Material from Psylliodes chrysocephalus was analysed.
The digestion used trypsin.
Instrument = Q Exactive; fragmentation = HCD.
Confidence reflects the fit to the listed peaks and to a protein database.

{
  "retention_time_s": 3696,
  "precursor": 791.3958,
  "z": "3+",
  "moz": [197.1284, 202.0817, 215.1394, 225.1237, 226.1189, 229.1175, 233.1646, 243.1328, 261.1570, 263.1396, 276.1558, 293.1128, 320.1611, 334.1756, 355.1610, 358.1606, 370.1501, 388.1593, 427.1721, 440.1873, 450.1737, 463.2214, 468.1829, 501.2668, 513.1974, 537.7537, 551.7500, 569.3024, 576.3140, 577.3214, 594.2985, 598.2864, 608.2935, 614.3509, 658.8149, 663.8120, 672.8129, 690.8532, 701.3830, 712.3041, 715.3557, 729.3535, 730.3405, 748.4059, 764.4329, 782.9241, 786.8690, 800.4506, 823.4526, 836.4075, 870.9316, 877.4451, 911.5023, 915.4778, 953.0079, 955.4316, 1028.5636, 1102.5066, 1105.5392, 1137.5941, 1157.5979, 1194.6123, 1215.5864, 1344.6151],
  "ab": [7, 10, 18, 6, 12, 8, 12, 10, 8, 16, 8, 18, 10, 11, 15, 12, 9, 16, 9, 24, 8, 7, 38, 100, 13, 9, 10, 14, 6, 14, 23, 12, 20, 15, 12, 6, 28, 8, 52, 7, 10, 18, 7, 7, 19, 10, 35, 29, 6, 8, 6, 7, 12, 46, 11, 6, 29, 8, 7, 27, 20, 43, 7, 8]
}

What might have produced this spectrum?
#1 TGDGHPFKDFLELDVSLPQEK (very strong, 99%)

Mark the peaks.
* 215.1394 = internal LE-CO
* 225.1237 = internal LE-H2O
* 226.1189 = internal PQ
* 229.1175 = internal LD
* 243.1328 = internal LE
* 276.1558 = y_2
* 355.1610 = internal PQE
* 358.1606 = internal ELD
* 440.1873 = a_5
* 450.1737 = b_5-H2O
* 468.1829 = b_5
* 501.2668 = y_4
* 551.7500 = b_10 2+
* 608.2935 = b_11 2+
* 614.3509 = y_5
* 663.8120 = b_12-H2O 2+
* 672.8129 = b_12 2+
* 701.3830 = y_6
* 712.3041 = b_7
* 729.3535 = b_13 2+
* 748.4059 = internal PFKDFL
* 786.8690 = b_14 2+
* 800.4506 = y_7
* 836.4075 = b_15 2+
* 915.4778 = y_8
* 953.0079 = y_16 2+
* 955.4316 = b_9
* 1028.5636 = y_9
* 1102.5066 = b_10
* 1157.5979 = y_10
* 1215.5864 = b_11
* 1344.6151 = b_12

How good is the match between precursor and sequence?
The theoretical m/z is 791.3971, which gives an error of -1.7 ppm.